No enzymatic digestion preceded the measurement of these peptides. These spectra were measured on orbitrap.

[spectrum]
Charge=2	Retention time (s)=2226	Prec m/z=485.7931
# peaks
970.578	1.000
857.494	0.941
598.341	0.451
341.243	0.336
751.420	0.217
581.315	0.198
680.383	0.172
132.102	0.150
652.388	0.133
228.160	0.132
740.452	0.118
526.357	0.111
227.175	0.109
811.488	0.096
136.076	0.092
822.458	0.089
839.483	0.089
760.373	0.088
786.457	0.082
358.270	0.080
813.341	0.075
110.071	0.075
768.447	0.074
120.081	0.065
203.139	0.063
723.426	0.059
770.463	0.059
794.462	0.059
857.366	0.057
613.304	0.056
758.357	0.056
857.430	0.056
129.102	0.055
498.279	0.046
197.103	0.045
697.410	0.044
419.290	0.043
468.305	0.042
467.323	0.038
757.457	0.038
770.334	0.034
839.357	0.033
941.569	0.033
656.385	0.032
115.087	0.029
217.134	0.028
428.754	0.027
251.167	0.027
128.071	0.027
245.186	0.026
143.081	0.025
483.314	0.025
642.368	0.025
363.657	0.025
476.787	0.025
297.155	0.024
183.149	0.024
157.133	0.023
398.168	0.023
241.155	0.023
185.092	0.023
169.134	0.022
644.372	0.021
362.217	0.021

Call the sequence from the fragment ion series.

The neutral mass calculated from the precursor m/z 485.7931 and charge 2+ is 969.572 Da.

y ladder, starting at 19.018 for water plus a proton, read from the C-terminus:
y1 132.102: +113.084 = L/I
y2 203.139: +71.037 = A
y? 644.372: +441.233 = a gap, left open
y? 757.457: +113.085 = L/I
The whole peptide (MH+) lies 213.12 above the last y ion, matching maybe G + R, or N + V; order not shown

b series | from N-terminus | start H+ (1.007):
b? 483.314: +482.307 = a gap, left open
b? 598.341: +115.027 = D
b? 697.410: +99.069 = V
b? 768.447: +71.037 = A
b? 839.483: +71.036 = A
From the last b ion to the whole peptide (MH+ - H2O): 113.09 = L/I

b 483.314 plus y 644.372 differs from the neutral mass plus two protons by 156.10 = R

The steps fix [gap 213.12]LRDVAAL, where a mass stands for residues that they leave open. Leu and Ile weigh the same, so both are written L.

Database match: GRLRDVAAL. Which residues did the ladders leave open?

- GR: calculated 213.123, observed 213.12
Peptide mass: 969.572 Da (calculated).

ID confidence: 0.99
Peak identities: {"y1": 132.102, "y2": 203.139, "y6": 644.372, "y7": 757.457, "b4": 483.314, "b5": 598.341, "b6": 697.410, "b7": 768.447, "b8": 839.483, "b2-NH3": 197.103, "b5-NH3": 581.315, "b6-NH3": 680.383, "b7-NH3": 751.420, "b8-NH3": 822.458, "a7": 740.452, "a8": 811.488, "precursor-H2O^2": 476.787, "precursor": 970.578}